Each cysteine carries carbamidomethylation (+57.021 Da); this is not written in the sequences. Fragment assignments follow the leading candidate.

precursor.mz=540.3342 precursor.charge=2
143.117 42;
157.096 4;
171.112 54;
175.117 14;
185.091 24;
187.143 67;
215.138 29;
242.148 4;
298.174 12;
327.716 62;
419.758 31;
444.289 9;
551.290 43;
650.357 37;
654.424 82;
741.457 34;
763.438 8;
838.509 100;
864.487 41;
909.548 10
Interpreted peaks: {"175.12": "y1", "444.29": "y4", "654.42": "y6", "327.72": "y6++", "741.46": "y7", "838.51": "y8", "419.76": "y8++", "909.55": "y9", "171.11": "b2", "242.15": "b3", "143.12": "a2", "157.10": "int VG", "185.09": "int PS", "298.17": "int SPL"}
Top hit: GIAPSPLLVGR (confidence 99%)
PTMs: none; Chemical formula: C49H86N14O13; Theoretical neutral mass: 1078.6499 Da; Precursor error: +3.7 ppm; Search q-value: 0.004; Measured neutral mass: 1078.654 Da; Residues the ladder does not order: G1-I2, P6-L7, L8-G10

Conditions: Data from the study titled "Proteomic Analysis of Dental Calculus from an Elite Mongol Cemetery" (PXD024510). Protein cleavage by trypsin. Instrument = Q Exactive.